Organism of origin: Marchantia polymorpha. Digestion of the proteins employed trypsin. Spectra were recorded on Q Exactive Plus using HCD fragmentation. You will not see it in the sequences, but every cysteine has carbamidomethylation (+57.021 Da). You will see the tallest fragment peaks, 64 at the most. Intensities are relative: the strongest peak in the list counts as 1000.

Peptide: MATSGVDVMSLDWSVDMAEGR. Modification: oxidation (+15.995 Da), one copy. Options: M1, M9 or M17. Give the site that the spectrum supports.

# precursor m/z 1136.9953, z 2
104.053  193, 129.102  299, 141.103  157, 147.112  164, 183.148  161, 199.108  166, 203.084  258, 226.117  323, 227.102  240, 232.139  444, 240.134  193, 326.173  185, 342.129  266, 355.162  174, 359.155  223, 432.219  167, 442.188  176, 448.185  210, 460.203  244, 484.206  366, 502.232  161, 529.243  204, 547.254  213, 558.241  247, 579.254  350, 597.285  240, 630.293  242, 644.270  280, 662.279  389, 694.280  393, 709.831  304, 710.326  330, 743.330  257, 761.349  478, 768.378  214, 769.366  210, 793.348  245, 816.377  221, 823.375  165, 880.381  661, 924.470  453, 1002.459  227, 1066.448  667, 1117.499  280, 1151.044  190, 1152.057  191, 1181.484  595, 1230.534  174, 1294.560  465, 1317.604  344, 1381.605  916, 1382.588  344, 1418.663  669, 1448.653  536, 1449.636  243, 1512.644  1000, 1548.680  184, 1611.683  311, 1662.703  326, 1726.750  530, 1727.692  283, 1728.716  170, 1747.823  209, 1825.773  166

Position of the modification: M17. Written out: MATSGVDVMSLDWSVDM[Oxidation]AEGR. The signal assigned to y8 at 880.381, y9 at 1066.448 and y12 at 1381.605 is compatible with M17 and not with M9. Ion(s) y9 at 1066.448, y12 at 1381.605 and y13 at 1512.644: match for M17, no match for M1.

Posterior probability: 99%
Fragment assignments: {"immonium M": 104.05, "b2": 203.08, "y2": 232.14, "internal SGVD": 359.16, "y4": 432.22, "b5": 448.19, "b6-H2O": 529.24, "b6": 547.25, "y5": 579.25, "b7-H2O": 644.27, "b7": 662.28, "y6": 694.28, "b8-H2O": 743.33, "b8": 761.35, "y7": 793.35, "y8-CH4SO": 816.38, "y8": 880.38, "y9-CH4SO": 1002.46, "y9": 1066.45, "y10": 1181.48, "y11": 1294.56, "y12-CH4SO": 1317.60, "y12": 1381.61, "y13": 1512.64, "y15": 1726.75}